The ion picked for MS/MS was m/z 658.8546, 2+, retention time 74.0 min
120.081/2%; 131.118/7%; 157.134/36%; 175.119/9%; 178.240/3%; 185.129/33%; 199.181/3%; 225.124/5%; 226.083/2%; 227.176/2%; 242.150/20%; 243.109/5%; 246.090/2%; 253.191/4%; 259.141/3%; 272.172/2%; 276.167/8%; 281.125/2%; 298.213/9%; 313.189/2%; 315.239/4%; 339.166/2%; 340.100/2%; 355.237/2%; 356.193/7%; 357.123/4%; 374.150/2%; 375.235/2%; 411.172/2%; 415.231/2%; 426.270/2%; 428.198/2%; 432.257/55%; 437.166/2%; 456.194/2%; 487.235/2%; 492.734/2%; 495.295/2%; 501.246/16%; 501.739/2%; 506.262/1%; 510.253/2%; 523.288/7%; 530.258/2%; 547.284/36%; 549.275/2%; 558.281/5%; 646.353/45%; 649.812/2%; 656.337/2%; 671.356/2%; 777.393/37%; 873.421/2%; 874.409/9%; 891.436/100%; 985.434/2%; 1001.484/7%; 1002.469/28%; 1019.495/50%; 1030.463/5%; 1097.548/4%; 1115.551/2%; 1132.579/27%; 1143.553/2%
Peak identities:
* 157.134 = a2
* 175.119 = y1
* 185.129 = b2
* 199.181 = internal LL-CO
* 227.176 = internal LL
* 242.150 = internal LQ
* 243.109 = internal QN
* 246.090 = internal NM
* 259.141 = y2-NH3
* 276.167 = y2
* 298.213 = b3
* 355.237 = internal LLQ
* 356.193 = internal LQN
* 374.150 = internal QNM
* 375.235 = y3
* 415.231 = y4-NH3
* 426.270 = b4
* 432.257 = y4
* 487.235 = internal LQNM
* 501.246 = y9-H2O(2+)
* 501.739 = y9-NH3(2+)
* 510.253 = y9(2+)
* 523.288 = b5-NH3
* 530.258 = y5-NH3
* 547.284 = y5
* 558.281 = y10-NH3(2+)
* 646.353 = y6
* 671.356 = b6
* 777.393 = y7
* 873.421 = y8-H2O
* 874.409 = y8-NH3
* 891.436 = y8
* 1001.484 = y9-H2O
* 1002.469 = y9-NH3
* 1019.495 = y9
* 1115.551 = y10-NH3
* 1132.579 = y10
Ranking: {"ALLQNMVDGVTR": "secure"}
Elemental formula: C55H97N17O18S
Calculated mass: 1315.6918 Da
Precursor error: +2.1 ppm

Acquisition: The sample comes from Moorella thermoacetica ATCC 39073. Sample conditions: strain: ATCC 39073. For digestion, trypsin was used. Setup: Orbitrap Fusion Lumos, HCD.